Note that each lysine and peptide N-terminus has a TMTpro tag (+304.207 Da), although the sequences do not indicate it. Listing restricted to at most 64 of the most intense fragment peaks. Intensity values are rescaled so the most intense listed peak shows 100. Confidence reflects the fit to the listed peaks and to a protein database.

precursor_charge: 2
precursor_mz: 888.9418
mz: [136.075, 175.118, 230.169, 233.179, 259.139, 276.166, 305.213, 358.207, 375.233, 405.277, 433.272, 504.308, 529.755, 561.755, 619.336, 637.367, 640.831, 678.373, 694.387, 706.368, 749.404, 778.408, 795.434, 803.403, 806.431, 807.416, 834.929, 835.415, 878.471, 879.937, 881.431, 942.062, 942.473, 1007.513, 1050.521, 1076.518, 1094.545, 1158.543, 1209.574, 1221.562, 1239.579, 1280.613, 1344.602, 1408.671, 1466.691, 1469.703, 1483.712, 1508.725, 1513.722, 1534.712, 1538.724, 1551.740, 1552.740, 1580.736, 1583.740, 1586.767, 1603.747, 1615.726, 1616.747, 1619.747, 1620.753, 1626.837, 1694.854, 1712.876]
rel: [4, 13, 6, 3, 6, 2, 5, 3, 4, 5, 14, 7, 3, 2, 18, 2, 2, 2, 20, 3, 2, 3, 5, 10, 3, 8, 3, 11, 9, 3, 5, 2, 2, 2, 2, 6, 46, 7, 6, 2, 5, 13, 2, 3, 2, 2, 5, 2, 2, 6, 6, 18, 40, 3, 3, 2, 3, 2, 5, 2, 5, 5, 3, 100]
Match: QADSEM[+15.9949]TGYVVTR 98%
Formula: C68[13C]7H122N18[15N]2O27S | Theoretical neutral mass: 1775.8685 Da | Matched intensity: 48% | Bonds covered: 11 of 12 | Source protein: Mitogen-activated protein kinase 12 (Mapk12, O08911) | Position in protein: 177-189 | Observed mass: 1775.869 Da | Order not shown by the fragments: Y9-V10
Identified fragments: immonium Y at 136.075, y(1) at 175.118, y(2)-NH3 at 259.139, y(2) at 276.166, intact tag at 305.213, y(3)-NH3 at 358.207, y(3) at 375.233, a(1) at 405.277, b(1) at 433.272, b(2) at 504.308, b(3) at 619.336, y(5) at 637.367, a(4) at 678.373, y(6) at 694.387, b(4) at 706.368, y(7)-NH3 at 778.408, y(7) at 795.434, a(5) at 807.416, b(5) at 835.415, y(8)-CH4SO at 878.471, parent-H2O 2+ at 879.937, y(8) at 942.473, y(9)-CH4SO at 1007.513, b(8)-CH4SO at 1076.518, y(10)-CH4SO at 1094.545, y(10) at 1158.543, y(11)-CH4SO at 1209.574, b(9)-CH4SO at 1239.579, y(12)-CH4SO at 1280.613, y(12) at 1344.602, b(11)-H2O at 1483.712

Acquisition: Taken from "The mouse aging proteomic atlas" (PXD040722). Sample from Mus musculus. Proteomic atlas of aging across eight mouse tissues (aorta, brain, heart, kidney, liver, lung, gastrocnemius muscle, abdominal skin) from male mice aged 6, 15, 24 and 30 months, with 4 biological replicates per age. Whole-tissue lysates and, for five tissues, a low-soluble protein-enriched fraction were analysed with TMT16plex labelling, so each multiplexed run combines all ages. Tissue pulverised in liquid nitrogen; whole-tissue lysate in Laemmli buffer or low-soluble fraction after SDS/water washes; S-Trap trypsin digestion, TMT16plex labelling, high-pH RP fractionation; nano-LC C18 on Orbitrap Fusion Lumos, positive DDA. Experimental condition: strain: C57BL/6J; genotype: wild type; mixed in run: ages 6, 15, 24 and 30 months. The peptides result from digestion with trypsin. Spectra from Orbitrap Fusion Lumos.